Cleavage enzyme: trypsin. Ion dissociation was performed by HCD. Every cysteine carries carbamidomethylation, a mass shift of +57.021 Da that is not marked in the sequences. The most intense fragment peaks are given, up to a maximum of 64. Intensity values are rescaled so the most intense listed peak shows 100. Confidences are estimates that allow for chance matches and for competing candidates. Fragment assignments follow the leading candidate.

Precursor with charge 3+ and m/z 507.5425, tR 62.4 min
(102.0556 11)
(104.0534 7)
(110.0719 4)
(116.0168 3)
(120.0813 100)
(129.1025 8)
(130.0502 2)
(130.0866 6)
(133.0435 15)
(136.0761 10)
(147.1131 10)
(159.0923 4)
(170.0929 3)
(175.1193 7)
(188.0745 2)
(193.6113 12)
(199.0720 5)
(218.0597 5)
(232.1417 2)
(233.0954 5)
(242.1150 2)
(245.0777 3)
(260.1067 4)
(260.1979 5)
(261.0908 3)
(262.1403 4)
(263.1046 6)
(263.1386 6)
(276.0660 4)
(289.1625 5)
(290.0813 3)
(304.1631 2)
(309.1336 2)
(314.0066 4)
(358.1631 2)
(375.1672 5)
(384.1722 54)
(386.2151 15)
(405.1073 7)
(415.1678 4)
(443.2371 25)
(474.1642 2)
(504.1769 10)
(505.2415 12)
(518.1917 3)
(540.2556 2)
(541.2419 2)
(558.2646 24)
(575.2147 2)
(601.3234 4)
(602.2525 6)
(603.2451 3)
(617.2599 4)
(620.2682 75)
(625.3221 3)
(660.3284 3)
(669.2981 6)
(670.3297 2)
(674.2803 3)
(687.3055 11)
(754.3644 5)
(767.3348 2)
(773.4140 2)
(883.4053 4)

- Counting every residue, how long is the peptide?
  Peptide length = 14 residues.

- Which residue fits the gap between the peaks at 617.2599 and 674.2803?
  Here the gap is 57.0204, a match for glycine (G) with its residue mass of 57.0215.

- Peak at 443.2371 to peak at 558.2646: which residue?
  Measured gap 115.0275 versus residue mass 115.0269: a match to asparagine (N) with deamidation.

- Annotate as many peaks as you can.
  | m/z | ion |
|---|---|
| 175.1193 | y1 |
| 232.1417 | y2 |
| 289.1625 | y3 |
| 386.2151 | y4 |
| 193.6113 | y4^2 |
| 443.2371 | y5 |
| 558.2646 | y6 |
| 687.3055 | y7 |
| 260.1067 | b2 |
| 504.1769 | b4 |
| 617.2599 | b5 |
| 674.2803 | b6 |
| 541.2419 | y6-NH3 |
| 669.2981 | y7-H2O |
| 415.1678 | y8-H2O^2 |
| 358.1631 | internal DEL |
| 405.1073 | internal CDE |
| 518.1917 | internal CDEL |
| 102.0556 | E immonium |
| 133.0435 | C(cam) immonium |

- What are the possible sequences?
  VCDELGCEN(deam)GPGGR 99%

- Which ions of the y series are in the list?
  y1, y2, y3, y4, y5, y6 and y7.

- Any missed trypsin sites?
  None.